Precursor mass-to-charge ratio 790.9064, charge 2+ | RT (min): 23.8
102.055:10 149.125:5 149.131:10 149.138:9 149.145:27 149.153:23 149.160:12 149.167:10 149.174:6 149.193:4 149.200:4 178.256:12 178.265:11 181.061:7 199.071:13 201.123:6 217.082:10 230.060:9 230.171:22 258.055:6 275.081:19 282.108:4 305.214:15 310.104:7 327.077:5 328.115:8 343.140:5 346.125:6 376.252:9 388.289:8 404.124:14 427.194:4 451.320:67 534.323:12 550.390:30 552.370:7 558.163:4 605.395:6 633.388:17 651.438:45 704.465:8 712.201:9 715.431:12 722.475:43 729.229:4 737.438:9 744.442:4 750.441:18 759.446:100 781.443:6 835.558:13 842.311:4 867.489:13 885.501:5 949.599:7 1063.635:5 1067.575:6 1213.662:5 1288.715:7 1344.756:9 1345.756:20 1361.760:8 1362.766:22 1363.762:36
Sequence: C[Carbamidomethyl]NENGGNLATVK[TMTpro] (prob. 99%)
Formula: C58[13C]7H110N18[15N]2O23S
Calculated mass: 1579.7949 Da
Share of listed intensity explained: 35%
Cleavages seen: 9 of 11
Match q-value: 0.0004
Protein's organism: Mus musculus
Observed mass: 1579.798 Da
Order not fixed by the main ion series: C1-N2
Labelled peaks: 451.320 [y1+] | 651.438 [y3+] | 722.475 [y4+] | 550.390 [y2+] | 275.081 [b2+] | 305.214 [cleaved tag] | 404.124 [b3+] | 835.558 [y5+] | 102.055 [E immonium] | 704.465 [y4-H2O+] | 949.599 [y6+] | 1288.715 [y10-H2O+] | 258.055 [b2-NH3+] | 1063.635 [y8+] | 343.140 [NGGN internal] | 729.229 [b7-NH3+] | 558.163 [b5-NH3+] | 842.311 [b8-NH3+]

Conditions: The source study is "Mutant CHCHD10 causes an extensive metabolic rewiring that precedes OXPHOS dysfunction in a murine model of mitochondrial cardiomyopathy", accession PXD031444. The biological source of the sample is Mus musculus. Sample conditions: material: heart. The protease used was trypsin. The instrument in this experiment was Orbitrap Fusion Lumos; ions were fragmented by HCD.